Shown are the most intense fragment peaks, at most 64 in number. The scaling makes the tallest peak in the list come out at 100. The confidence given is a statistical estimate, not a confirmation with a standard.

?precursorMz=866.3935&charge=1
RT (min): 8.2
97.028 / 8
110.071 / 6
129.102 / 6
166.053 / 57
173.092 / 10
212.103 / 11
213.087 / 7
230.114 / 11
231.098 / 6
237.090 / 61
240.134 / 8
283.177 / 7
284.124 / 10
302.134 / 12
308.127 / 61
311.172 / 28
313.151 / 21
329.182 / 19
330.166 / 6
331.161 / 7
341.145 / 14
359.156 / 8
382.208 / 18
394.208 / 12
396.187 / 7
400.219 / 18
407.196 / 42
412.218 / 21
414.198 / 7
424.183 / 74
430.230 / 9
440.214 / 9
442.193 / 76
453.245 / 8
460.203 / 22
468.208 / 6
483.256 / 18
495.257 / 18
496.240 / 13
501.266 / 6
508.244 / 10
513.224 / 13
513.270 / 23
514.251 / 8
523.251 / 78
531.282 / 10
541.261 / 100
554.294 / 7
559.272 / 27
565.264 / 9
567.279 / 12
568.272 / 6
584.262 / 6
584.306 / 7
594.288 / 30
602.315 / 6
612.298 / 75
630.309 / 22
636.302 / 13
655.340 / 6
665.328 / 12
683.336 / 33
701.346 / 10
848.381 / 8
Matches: {"ETAGTVAAM[Oxidation]": "99%"}
Modifications: oxidation on M9
Molecular formula: C34H59N9O15S
Theoretical neutral mass: 865.3851 Da
Bonds covered: 7 of 8
Protein's organism: Homo sapiens
Measured neutral mass: 865.386 Da
Order not shown by the fragments: E1-T2
Labelled peaks:
97.028 / 8 <unknown>
110.071 / 6 <unknown>
129.102 / 6 <unknown>
166.053 / 57 <y(1)+>
173.092 / 10 <y(2)-CH4SO+>
212.103 / 11 <internal TAG-H2O>
213.087 / 7 <unknown>
230.114 / 11 <internal TAG>
231.098 / 6 <b(2)+>
237.090 / 61 <y(2)+>
240.134 / 8 <unknown>
283.177 / 7 <unknown>
284.124 / 10 <unknown>
302.134 / 12 <b(3)+>
308.127 / 61 <y(3)+>
311.172 / 28 <unknown>
313.151 / 21 <unknown>
329.182 / 19 <internal AGTV>
330.166 / 6 <unknown>
331.161 / 7 <a(4)+>
341.145 / 14 <b(4)-H2O+>
359.156 / 8 <b(4)+>
382.208 / 18 <unknown>
394.208 / 12 <unknown>
396.187 / 7 <unknown>
400.219 / 18 <unknown>
407.196 / 42 <y(4)+>
412.218 / 21 <unknown>
414.198 / 7 <unknown>
424.183 / 74 <unknown>
430.230 / 9 <unknown>
440.214 / 9 <unknown>
442.193 / 76 <b(5)-H2O+>
453.245 / 8 <unknown>
460.203 / 22 <b(5)+>
468.208 / 6 <unknown>
483.256 / 18 <unknown>
495.257 / 18 <unknown>
496.240 / 13 <unknown>
501.266 / 6 <y(6)-CH4SO+>
508.244 / 10 <y(5)+>
513.224 / 13 <unknown>
513.270 / 23 <unknown>
514.251 / 8 <unknown>
523.251 / 78 <unknown>
531.282 / 10 <unknown>
541.261 / 100 <b(6)-H2O+>
554.294 / 7 <unknown>
559.272 / 27 <b(6)+>
565.264 / 9 <y(6)+>
567.279 / 12 <unknown>
568.272 / 6 <unknown>
584.262 / 6 <unknown>
584.306 / 7 <unknown>
594.288 / 30 <unknown>
602.315 / 6 <a(7)+>
612.298 / 75 <b(7)-H2O+>
630.309 / 22 <b(7)+>
636.302 / 13 <y(7)+>
655.340 / 6 <unknown>
665.328 / 12 <unknown>
683.336 / 33 <b(8)-H2O+>
701.346 / 10 <b(8)+>
848.381 / 8 <precursor-H2O+>

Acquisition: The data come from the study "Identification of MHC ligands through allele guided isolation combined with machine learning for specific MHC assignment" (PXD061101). The biological material was derived from Homo sapiens. Sample conditions: strain: LP-1; material: cell line MHC class I immunopeptides; extract: 35% acetonitrile C18 elution. No protease step here; the peptides were measured undigested. The instrument in this experiment was Q Exactive; ions were fragmented by HCD.